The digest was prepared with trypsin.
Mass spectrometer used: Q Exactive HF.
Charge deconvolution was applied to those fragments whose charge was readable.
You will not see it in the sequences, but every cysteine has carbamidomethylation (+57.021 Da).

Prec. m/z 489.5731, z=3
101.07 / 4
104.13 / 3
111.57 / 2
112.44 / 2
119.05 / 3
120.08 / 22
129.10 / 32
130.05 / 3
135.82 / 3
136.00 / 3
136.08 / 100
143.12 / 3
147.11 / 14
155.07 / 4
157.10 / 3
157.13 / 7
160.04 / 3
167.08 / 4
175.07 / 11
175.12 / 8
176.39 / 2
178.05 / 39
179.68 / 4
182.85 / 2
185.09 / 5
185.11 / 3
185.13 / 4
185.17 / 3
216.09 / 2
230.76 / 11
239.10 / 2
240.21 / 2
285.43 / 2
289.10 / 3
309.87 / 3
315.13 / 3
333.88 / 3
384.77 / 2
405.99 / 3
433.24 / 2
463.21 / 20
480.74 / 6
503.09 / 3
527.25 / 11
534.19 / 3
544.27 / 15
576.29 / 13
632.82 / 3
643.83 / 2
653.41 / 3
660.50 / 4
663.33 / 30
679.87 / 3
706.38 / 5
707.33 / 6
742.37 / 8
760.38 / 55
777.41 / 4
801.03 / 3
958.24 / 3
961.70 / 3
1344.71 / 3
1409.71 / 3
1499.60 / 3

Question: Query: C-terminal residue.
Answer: R, that is, arginine.

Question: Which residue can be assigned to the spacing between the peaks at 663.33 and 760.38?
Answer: Here the gap is 97.05, a match for proline (P) with its residue mass of 97.05.

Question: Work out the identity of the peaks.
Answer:
175.12  y1
463.21  y3
576.29  y4
663.33  y5
760.38  y6
544.27  b5
707.33  b6
742.37  y6-H2O
527.25  b5-NH3
157.10  int PS-CO
167.08  int PS-H2O
185.09  int PS
289.10  int CQ
315.13  int EGQ
101.07  Imm-Q
136.08  Imm-Y

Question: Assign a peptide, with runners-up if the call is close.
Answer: KTEGQYPSICQR
Probability correct: 0.99

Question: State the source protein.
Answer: Protein mono-ADP-ribosyltransferase PARP4 (Parp4, E9PYK3), residues 1924 to 1935.

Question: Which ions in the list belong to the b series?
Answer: b5 and b6.

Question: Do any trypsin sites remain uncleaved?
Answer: The sequence shows 1: after K1.